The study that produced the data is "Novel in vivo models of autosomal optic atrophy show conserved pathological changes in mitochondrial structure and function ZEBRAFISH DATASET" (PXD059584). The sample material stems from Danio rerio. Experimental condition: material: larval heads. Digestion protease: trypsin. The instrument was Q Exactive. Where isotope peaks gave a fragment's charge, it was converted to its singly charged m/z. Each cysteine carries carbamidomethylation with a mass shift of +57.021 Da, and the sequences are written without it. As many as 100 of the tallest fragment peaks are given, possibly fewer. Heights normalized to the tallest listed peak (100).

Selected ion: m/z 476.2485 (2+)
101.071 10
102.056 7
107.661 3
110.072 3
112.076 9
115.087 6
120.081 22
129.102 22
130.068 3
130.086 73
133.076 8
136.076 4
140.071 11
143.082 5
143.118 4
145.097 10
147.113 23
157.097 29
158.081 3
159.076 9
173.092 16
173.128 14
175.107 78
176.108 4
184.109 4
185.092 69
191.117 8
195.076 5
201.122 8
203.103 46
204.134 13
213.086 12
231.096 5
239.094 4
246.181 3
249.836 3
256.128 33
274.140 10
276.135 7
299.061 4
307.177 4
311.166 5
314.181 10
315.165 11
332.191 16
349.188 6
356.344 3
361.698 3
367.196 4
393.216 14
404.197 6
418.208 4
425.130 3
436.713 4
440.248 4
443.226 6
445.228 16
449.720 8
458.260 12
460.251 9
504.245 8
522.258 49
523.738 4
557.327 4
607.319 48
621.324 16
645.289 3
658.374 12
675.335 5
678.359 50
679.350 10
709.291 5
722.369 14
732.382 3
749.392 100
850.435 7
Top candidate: TTAAFQQGK
Probability correct: 0.99
Modified residues: none | Formula: C41H66N12O14 | Calculated mass: 950.4821 Da | Mass error: +0.3 ppm | Cleavages seen: 8 of 8 | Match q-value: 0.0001 | Observed mass: 950.482 Da | Order not fixed by the main ion series: none
Annotation:
749.392: y7
175.107: a2
130.086: y1-NH3
185.092: b2-H2O
678.359: y6
607.319: y5
203.103: b2
256.128: b3-H2O
147.113: y1
120.081: immonium F
129.102: y1-H2O
332.191: y3
173.092: int(TA)
204.134: y2
315.165: y3-NH3
145.097: int(TA-CO)
314.181: y3-H2O
101.071: immonium Q
274.140: b3
460.251: y4
276.135: int(FQ)
850.435: y8
443.226: y4-NH3
115.087: int(AA-CO)
143.082: int(AA)
418.208: int(AAFQ)